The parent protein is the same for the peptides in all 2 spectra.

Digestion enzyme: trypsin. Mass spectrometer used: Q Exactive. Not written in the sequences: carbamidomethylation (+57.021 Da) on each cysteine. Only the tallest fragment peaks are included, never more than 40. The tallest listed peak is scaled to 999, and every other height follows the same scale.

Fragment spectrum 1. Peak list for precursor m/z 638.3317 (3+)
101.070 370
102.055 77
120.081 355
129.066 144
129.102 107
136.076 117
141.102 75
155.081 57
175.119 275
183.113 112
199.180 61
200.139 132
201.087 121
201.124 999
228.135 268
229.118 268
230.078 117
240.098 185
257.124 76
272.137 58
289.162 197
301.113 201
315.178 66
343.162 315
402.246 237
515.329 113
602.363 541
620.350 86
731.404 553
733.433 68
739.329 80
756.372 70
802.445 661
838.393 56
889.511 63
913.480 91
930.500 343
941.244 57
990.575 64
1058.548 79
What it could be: {"DLNLNDAVQQAESLINR": "99%"}
Annotation: 101.070 (Imm-Q) | 102.055 (Imm-E) | 175.119 (y1) | 200.139 (int(LN-CO)) | 201.087 (int(AE)) | 201.124 (a2) | 228.135 (int(LN)) | 229.118 (b2) | 230.078 (int(ND)) | 257.124 (int(QQ)) | 272.137 (y2-NH3) | 289.162 (y2) | 301.113 (int(NDA)) | 343.162 (b3) | 402.246 (y3) | 515.329 (y4) | 602.363 (y5) | 731.404 (y6) | 739.329 (b7-NH3) | 802.445 (y7) | 838.393 (b8-NH3) | 913.480 (y8-NH3) | 930.500 (y8)

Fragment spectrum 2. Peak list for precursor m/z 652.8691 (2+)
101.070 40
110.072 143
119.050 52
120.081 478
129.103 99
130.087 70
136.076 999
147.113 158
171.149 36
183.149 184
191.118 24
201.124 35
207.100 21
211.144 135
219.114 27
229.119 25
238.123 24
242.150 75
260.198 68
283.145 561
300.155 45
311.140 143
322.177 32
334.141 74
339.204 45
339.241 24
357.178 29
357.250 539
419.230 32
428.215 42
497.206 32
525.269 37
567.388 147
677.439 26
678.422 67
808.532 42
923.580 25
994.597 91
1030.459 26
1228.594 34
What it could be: {"YFADIQPIPLK": "99%"}
Annotation: 101.070 (Imm-Q) | 120.081 (Imm-F) | 129.103 (y1-H2O) | 130.087 (y1-NH3) | 136.076 (Imm-Y) | 147.113 (y1) | 183.149 (int(PI-CO)) | 191.118 (int(FA-CO)) | 201.124 (int(DI-CO)) | 211.144 (int(PI)) | 219.114 (int(FA)) | 229.119 (int(DI)) | 242.150 (int(IQ)) | 260.198 (y2) | 283.145 (a2) | 300.155 (int(ADI)) | 311.140 (b2) | 334.141 (int(FAD)) | 339.204 (int(IQP)) | 339.241 (y3-H2O) | 357.178 (int(DIQ)) | 357.250 (y3) | 428.215 (int(ADIQ)) | 497.206 (b4) | 567.388 (y5) | 678.422 (y6-NH3) | 808.532 (y7) | 994.597 (y9)

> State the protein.
Signal peptidase I (HMPREF9195_00107, A0AA87NSA9, Treponema medium).

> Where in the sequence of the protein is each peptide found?
YFADIQPIPLK (120-130), DLNLNDAVQQAESLINR (346-362).

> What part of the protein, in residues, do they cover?
28 out of 576 residues (5%).